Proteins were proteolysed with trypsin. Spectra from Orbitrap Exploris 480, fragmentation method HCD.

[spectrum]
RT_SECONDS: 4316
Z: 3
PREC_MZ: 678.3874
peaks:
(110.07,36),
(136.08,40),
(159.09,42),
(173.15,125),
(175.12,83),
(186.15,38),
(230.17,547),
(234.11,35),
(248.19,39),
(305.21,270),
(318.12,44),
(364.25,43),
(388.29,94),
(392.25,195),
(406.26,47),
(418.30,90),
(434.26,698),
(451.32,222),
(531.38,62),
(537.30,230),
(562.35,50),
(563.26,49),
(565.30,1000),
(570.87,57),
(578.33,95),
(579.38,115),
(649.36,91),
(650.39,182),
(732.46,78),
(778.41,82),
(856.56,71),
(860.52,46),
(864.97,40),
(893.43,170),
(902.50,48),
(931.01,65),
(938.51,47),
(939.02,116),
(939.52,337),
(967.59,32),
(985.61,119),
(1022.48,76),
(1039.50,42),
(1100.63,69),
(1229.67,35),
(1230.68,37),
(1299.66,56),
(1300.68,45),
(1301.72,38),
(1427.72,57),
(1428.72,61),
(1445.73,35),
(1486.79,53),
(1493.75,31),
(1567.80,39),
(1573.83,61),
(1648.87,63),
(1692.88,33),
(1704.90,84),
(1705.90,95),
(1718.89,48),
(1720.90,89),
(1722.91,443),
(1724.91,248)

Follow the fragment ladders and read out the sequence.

In neutral form, the 3+ precursor at m/z 678.3874 has a mass of 2032.140 Da.

b series (read from the N-terminus; start 1.007, a proton):
b1 392.25: +391.24 = S with the terminal +304.21
b2 578.33: +186.08 = W
b3 649.36: +71.03 = A
b4 778.41: +129.05 = E
b5 893.43: +115.02 = D
b6 1022.48: +129.05 = E
Last b -> MH+ - H2O (whole peptide): 992.66 = a gap, left open

Together the steps give (+304.21)-SWAEDE[992.66], with each open stretch written as its mass.

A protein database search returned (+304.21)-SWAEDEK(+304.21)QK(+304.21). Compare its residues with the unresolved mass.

The gap of 992.66 is K(+304.21)QK(+304.21), calculated 992.663.
Calculated mass 2032.141 Da; observed 2032.140 Da.

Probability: 99%
Fragment matches: immonium W = 159.09 | whole tag = 305.21 | a1 = 364.25 | b1 = 392.25 | y1 = 451.32 | y2-NH3 = 562.35 | y4++ = 570.87 | b2 = 578.33 | y2 = 579.38 | b3 = 649.36 | b4 = 778.41 | b5 = 893.43 | b6 = 1022.48